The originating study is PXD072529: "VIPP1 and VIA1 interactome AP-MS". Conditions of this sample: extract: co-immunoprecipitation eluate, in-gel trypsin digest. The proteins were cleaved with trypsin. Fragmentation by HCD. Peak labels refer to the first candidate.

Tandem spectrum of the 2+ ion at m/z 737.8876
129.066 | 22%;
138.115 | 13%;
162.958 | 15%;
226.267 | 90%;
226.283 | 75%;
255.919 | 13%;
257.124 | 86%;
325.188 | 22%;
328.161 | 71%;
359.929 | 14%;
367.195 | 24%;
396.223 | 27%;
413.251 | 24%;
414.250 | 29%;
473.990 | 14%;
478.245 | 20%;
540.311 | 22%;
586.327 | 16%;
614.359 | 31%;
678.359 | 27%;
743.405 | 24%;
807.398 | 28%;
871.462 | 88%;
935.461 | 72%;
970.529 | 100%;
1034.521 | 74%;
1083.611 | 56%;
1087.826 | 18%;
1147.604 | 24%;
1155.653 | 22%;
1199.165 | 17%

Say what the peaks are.
129.066 b2; 257.124 b3; 328.161 b4; 478.245 y4; 540.311 b6; 614.359 y6-CH4SO; 678.359 y6; 743.405 y7-CH4SO; 807.398 y7; 871.462 y8-CH4SO; 935.461 y8; 970.529 y9-CH4SO; 1034.521 y9; 1083.611 y10-CH4SO; 1147.604 y10

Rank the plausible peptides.
* AGQALVQESLGVM[Oxidation]R: 99%

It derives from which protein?
Kinesin motor domain-containing protein (CHLRE_13g588600v5, A0A2K3D0X3, Chlamydomonas reinhardtii), residues 1453 to 1466.

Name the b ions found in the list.
b2, b3, b4 and b6.